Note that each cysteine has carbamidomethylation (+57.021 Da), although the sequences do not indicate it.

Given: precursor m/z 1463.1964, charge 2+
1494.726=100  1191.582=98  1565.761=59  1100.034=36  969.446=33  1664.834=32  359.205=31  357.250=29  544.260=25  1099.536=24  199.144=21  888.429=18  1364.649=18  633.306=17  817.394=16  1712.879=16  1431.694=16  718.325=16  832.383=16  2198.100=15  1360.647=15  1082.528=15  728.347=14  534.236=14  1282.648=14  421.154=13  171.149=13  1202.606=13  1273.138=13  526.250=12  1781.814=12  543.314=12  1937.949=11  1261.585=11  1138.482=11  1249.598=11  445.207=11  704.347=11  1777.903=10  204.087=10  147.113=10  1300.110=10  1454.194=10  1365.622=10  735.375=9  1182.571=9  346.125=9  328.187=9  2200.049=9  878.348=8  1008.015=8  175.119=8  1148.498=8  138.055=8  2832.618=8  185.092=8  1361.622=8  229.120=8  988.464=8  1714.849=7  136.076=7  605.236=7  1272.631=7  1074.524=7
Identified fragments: 147.113 y(1), 357.250 y(3), 543.314 y(5), 832.383 y(7), 969.446 y(8), 1082.528 y(9), 1282.648 y(11), 1494.726 y(13), 1565.761 y(14), 1664.834 y(15), 1777.903 y(16), 1937.949 y(17), 1099.536 y(19)++, 1191.582 y(21)++, 199.144 b(2), 328.187 b(3), 544.260 b(5), 728.347 b(7), 988.464 b(9), 1148.498 b(10), 1261.585 b(11), 1360.647 b(12), 1431.694 b(13), 1182.571 y(21)-H2O++, 526.250 b(5)-H2O, 171.149 a(2), 1454.194 parent-H2O++, 185.092 int. PS, 229.120 int. VE, 346.125 int. ETD, 421.154 int. PYC, 445.207 int. PSPY, 534.236 int. PYCI, 605.236 int. PSPYC, 633.306 int. PYCIV, 704.347 int. PYCIVA, 718.325 int. PSPYCI, 136.076 immonium Y, 1100.034 y(19)++ M+1
What it could be:
1. VVETDPSPYCIVAPDTVIHCEGEPIK (secure, 99%)
Molecular formula: C128H201N31O43S2
Mass error: -5.2 ppm
Backbone bonds with an ion: 16 of 25
Species: Homo sapiens
Order taken from the database: T4-D5, P6-S7, P8-Y9, P14-D15, T16-V17, C20-E21, G22-E23, P24-I25

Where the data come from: The specimen is from Homo sapiens. Sample details: material: cells; extract: HLA class I bound peptides (immunoprecipitation); fraction: SCX fraction 1. Fragmentation by HCD.